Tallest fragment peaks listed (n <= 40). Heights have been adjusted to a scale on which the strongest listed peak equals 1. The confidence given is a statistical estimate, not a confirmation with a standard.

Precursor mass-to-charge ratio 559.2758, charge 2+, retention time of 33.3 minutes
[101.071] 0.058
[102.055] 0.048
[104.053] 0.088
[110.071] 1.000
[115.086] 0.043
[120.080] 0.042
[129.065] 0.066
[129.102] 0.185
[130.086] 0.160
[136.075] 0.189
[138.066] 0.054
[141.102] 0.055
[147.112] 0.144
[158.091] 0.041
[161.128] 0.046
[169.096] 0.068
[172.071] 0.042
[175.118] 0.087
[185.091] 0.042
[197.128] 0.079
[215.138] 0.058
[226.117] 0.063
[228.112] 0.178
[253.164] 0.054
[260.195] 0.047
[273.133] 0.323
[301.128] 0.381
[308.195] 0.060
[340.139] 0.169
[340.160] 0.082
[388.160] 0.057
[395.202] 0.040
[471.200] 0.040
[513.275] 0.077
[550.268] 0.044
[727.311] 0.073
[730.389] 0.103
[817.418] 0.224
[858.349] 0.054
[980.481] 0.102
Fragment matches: internal-AG-CO = 101.071, imm M = 104.053, imm H = 110.071, internal-AG = 129.065, y1-H2O = 129.102, y1-NH3 = 130.086, imm Y = 136.075, internal-PA-CO = 141.102, y1 = 147.112, internal-PA = 169.096, internal-GN = 172.071, internal-SP = 185.091, internal-PAG = 226.117, y2 = 260.195, a2 = 273.133, b2 = 301.128, internal-PAGN = 340.160, b3 = 388.160, internal-PAGNM = 471.200, precursor-H2O++ = 550.268, b7 = 727.311, y7 = 730.389, y8 = 817.418, b8 = 858.349, y9 = 980.481
Suggested sequence: HYSPAGNMLK (99%)
PTMs: none; Theoretical neutral mass: 1116.5386 Da; Mass error: -1.4 ppm; Matched intensity: 77%; Bonds covered: 6 of 9; Termini: one end was not made by the enzyme; Order not shown by the fragments: P4-N7

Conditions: Organism(s): Brugia malayi. Digestion of the proteins employed trypsin. The instrument was Q Exactive, and the fragmentation method was HCD.